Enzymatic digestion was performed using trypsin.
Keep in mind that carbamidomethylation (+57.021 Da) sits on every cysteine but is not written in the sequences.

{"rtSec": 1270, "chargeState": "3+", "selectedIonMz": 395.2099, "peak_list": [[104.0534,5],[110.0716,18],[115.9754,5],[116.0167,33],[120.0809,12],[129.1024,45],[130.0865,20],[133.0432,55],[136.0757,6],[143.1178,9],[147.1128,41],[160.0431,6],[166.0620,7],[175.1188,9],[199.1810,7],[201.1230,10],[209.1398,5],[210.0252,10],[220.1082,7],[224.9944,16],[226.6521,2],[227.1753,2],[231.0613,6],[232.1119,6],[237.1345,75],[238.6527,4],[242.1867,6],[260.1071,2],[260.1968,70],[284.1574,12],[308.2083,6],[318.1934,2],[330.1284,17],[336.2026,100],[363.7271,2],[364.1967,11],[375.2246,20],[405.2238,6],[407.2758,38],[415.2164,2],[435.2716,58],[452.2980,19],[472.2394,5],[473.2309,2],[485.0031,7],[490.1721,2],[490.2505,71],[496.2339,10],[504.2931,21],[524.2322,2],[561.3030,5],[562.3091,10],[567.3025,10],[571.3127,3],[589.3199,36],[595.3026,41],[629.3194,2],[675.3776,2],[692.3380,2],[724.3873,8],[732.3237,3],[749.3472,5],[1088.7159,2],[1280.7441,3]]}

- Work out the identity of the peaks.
  - 147.1128: y1+ +K
- 260.1968: y2+ +L
- 375.2246: y3+ +D
- 490.2505: y4+ +D
- 589.3199: y5+ +V
- 749.3472: y6+ +C
- 237.1345: b2+ +VH
- 336.2026: b3+ +V
- 435.2716: b4+ +V
- 595.3026: b5+ +C
- 129.1024: y1-H2O+
- 130.0865: y1-NH3+
- 242.1867: y2-H2O+
- 472.2394: y4-H2O+
- 571.3127: y5-H2O+
- 732.3237: y6-NH3+
- 318.1934: b3-H2O+
- 209.1398: a2+
- 308.2083: a3+
- 407.2758: a4+
- 231.0613: internal DD
- 232.1119: internal VC-CO
- 260.1071: internal VC
- 330.1284: internal VDD
- 496.2339: internal HVVC
- 110.0716: imm(H)
- 133.0432: imm(C(cam))

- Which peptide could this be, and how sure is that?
  VHVVCVDDLK
ID confidence: very strong, 99%
Other contenders: n/a